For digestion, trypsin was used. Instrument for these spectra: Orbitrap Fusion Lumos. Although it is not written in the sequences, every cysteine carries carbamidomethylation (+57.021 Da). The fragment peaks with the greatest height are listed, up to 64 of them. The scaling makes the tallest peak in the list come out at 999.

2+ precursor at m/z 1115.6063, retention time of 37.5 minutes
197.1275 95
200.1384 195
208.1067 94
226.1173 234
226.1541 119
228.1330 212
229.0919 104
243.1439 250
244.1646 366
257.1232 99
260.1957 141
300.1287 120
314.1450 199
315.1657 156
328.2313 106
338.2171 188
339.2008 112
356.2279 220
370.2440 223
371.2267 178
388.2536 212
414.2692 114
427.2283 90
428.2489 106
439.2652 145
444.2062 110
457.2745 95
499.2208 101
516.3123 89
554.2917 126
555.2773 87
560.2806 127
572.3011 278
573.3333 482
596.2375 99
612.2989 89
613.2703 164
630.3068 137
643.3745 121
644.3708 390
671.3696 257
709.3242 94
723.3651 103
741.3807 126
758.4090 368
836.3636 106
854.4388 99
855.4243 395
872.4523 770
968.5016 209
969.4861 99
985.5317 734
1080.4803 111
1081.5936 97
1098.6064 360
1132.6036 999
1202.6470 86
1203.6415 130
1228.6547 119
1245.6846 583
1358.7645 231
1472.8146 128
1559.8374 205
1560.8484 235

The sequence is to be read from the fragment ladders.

The precursor is at m/z 1115.6063, its charge is 2+, and its neutral mass is 2229.198 Da.

Reading the y ions from the C-terminus, with water plus a proton (19.018) as the start:
y2 260.1957: +241.1779 = a gap consistent with K + L/I
y3 388.2536: +128.0579 = Q
y4 516.3123: +128.0587 = Q
y5 573.3333: +57.0210 = G
y6 644.3708: +71.0375 = A
y 1132.6036: +488.2328 = a gap that this step does not resolve
y 1559.8374: +427.2338 = a gap that this step does not resolve
Delta mass, final y ion to intact peptide (MH+): 670.37 = a gap that this step does not resolve

The b-ion series, read from the N-terminus, with a start of 1.007 (one proton):
b2 243.1439: +242.1366 = a gap consistent with E + L/I, or K + N
b3 356.2279: +113.0840 = L/I
b4 457.2745: +101.0466 = T
b5 572.3011: +115.0266 = D
b6 671.3696: +99.0685 = V
b7 758.4090: +87.0394 = S
b8 872.4523: +114.0433 = N
b9 985.5317: +113.0794 = L/I
b10 1098.6064: +113.0747 = L/I
b11 1245.6846: +147.0782 = F
b12 1358.7645: +113.0799 = L/I
b13 1472.8146: +114.0501 = N

Across the two ladders, b 1472.8146 to the complement of y 644.3708: 114.03 = N

What the steps support is {242.1366}LTDVSNLLFLNNAGQQ{241.1779}; they leave the rest open. Mass does not tell L from I, so L stands for either.

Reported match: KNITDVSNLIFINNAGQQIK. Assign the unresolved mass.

KN accounts for the 242.1366 gap (calc. 242.138).
IK accounts for the 241.1779 gap (calc. 241.179).
Its calculated mass is 2229.212 Da, and the precursor gives 2229.198.

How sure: near certain
Ion assignments:
260.1957 y2+
388.2536 y3+
516.3123 y4+
573.3333 y5+
644.3708 y6+
1132.6036 y10+
1559.8374 y14+
243.1439 b2+
356.2279 b3+
457.2745 b4+
572.3011 b5+
671.3696 b6+
758.4090 b7+
872.4523 b8+
985.5317 b9+
1098.6064 b10+
1245.6846 b11+
1358.7645 b12+
1472.8146 b13+
370.2440 y3-H2O+
371.2267 y3-NH3+
226.1173 b2-NH3+
338.2171 b3-H2O+
339.2008 b3-NH3+
439.2652 b4-H2O+
554.2917 b5-H2O+
555.2773 b5-NH3+
741.3807 b7-NH3+
854.4388 b8-H2O+
855.4243 b8-NH3+
968.5016 b9-NH3+
1081.5936 b10-NH3+
1228.6547 b11-NH3+
328.2313 a3+
643.3745 a6+
200.1384 int. NI-CO
228.1330 int. NI
229.0919 int. NN
257.1232 int. QQ
300.1287 int. NNA
314.1450 int. GQQ
315.1657 int. SNL
427.2283 int. GQQI
428.2489 int. SNLI
444.2062 int. NITD
1560.8484 y14+ M+1